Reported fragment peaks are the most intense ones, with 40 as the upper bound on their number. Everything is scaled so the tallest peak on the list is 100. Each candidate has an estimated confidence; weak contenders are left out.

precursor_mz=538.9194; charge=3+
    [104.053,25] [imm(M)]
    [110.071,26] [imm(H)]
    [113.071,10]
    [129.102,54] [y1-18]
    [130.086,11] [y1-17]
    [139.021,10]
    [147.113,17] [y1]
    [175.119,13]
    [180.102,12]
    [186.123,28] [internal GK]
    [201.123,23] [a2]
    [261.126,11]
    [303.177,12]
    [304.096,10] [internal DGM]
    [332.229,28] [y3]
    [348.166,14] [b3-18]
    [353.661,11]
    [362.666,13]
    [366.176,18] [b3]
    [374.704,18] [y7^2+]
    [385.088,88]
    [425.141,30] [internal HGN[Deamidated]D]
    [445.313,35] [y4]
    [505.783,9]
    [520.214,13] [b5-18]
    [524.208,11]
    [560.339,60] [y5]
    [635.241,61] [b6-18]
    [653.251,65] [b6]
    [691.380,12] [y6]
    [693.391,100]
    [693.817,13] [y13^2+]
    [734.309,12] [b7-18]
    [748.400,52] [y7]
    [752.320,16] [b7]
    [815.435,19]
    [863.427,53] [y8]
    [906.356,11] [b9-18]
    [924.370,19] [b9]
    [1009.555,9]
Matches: {"EVHGN[Deamidated]DVDGMDLGKK": 0.95}
Monoisotopic mass: 1613.7355 Da; Error: +0.5 ppm; Intensity explained: 69%; Bonds covered: 10 of 14; Protein: Myozenin-2 (MYOZ2, Q9NPC6); Residues: 21-35; Species: Homo sapiens; Residues the ladder does not order: E1-V2, G4-D6, G13-K14

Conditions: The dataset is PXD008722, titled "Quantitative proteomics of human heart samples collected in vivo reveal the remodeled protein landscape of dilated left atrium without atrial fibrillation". The sample originates from Homo sapiens. Experimental condition: material: right atrium biopsy; clinical group: mitral valve regurgitation; fraction: 7. Proteins were proteolysed with trypsin. Peptides were fragmented with HCD and the spectra were recorded on Q Exactive.